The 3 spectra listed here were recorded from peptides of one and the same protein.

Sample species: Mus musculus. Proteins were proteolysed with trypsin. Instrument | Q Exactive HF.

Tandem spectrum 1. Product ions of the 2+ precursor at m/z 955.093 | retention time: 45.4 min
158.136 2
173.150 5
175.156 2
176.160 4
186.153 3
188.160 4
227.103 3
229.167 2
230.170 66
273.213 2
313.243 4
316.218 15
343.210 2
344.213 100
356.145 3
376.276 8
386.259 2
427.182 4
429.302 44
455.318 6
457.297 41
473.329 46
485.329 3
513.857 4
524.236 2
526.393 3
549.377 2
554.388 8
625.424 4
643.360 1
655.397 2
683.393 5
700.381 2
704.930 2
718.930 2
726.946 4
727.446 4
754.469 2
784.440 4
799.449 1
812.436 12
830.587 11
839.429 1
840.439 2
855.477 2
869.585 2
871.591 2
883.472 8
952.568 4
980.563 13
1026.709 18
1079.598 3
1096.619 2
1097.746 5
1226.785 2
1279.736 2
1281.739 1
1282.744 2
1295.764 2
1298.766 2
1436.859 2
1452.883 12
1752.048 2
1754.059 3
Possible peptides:
1. [TMT6plex]-NIPEEAPVK[TMT6plex]PK[TMT6plex] | 99%
Identified fragments: 376.276 y1 | 473.329 y2 | 830.587 y3 | 1026.709 y5 | 513.857 y5++ | 1097.746 y6 | 549.377 y6++ | 1226.785 y7 | 1452.883 y9 | 726.946 y9++ | 344.213 b1 | 457.297 b2 | 683.393 b4 | 812.436 b5 | 883.472 b6 | 1079.598 b8 | 1436.859 b9 | 718.930 b9++ | 455.318 y2-H2O | 316.218 a1 | 429.302 a2 | 655.397 a4 | 784.440 a5 | 855.477 a6 | 227.103 int. PE | 356.145 int. PEE | 427.182 int. PEEA | 524.236 int. PEEAP | 554.388 int. PVK[TMT6plex] | 625.424 int. APVK[TMT6plex] | 230.170 cleaved tag | 727.446 y9++ M+1

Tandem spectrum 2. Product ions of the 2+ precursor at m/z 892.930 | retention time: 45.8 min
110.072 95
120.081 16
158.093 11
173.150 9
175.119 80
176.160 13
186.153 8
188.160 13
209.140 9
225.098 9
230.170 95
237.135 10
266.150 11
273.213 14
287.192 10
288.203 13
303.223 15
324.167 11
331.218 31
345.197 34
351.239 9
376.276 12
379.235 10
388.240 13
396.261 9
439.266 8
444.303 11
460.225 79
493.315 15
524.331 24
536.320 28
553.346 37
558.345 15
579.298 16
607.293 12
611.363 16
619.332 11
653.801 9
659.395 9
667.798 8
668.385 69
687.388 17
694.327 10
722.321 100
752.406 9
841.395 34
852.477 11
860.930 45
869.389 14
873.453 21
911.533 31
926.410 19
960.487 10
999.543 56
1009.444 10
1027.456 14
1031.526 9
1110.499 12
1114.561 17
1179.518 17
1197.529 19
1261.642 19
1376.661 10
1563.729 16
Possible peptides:
1. [TMT6plex]-DDFDFGTM[Oxidation]SHVIR | 99%
Identified fragments: 175.119 y1 | 288.203 y2 | 524.331 y4 | 611.363 y5 | 345.197 b1 | 460.225 b2 | 607.293 b3 | 722.321 b4 | 869.389 b5 | 926.410 b6 | 1027.456 b7 | 158.093 y1-NH3 | 999.543 y9-CH4SO | 1114.561 y10-CH4SO | 1261.642 y11-CH4SO | 1376.661 y12-CH4SO | 1009.444 b7-H2O | 1110.499 b8-CH4SO | 1197.529 b9-CH4SO | 579.298 a3 | 694.327 a4 | 841.395 a5 | 860.930 p-CH4SO++ | 324.167 int. SHV | 110.072 imm H | 120.081 imm F | 230.170 cleaved tag

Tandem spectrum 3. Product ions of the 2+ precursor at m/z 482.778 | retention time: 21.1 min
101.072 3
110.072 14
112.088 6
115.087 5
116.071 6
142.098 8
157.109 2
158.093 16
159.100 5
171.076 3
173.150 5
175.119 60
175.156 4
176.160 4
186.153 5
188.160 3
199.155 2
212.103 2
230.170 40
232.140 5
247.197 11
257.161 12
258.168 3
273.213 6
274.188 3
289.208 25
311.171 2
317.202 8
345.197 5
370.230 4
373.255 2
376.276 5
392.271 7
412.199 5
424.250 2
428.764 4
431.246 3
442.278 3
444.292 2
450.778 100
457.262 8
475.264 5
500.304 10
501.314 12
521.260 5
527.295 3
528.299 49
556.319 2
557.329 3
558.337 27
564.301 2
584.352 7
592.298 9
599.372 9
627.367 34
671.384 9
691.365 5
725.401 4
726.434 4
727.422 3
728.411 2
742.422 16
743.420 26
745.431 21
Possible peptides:
1. [TMT6plex]-SM[Oxidation]GAVVR | 99%
Identified fragments: 175.119 y1 | 274.188 y2 | 373.255 y3 | 444.292 y4 | 501.314 y5 | 317.202 b1 | 521.260 b3 | 592.298 b4 | 691.365 b5 | 157.109 y1-H2O | 158.093 y1-NH3 | 257.161 y2-NH3 | 584.352 y6-CH4SO | 457.262 b3-CH4SO | 528.299 b4-CH4SO | 627.367 b5-CH4SO | 726.434 b6-CH4SO | 289.208 a1 | 564.301 a4 | 450.778 p-CH4SO++ | 112.088 imm R-NH3 | 230.170 cleaved tag

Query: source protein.
NAD(P) transhydrogenase, mitochondrial (Nnt, Q61941).

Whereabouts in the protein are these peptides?
SMGAVVR (248-254), DDFDFGTMSHVIR (412-424), NIPEEAPVKPK (443-453).

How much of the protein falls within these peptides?
Coverage: 31 of 1086 residues, 3%.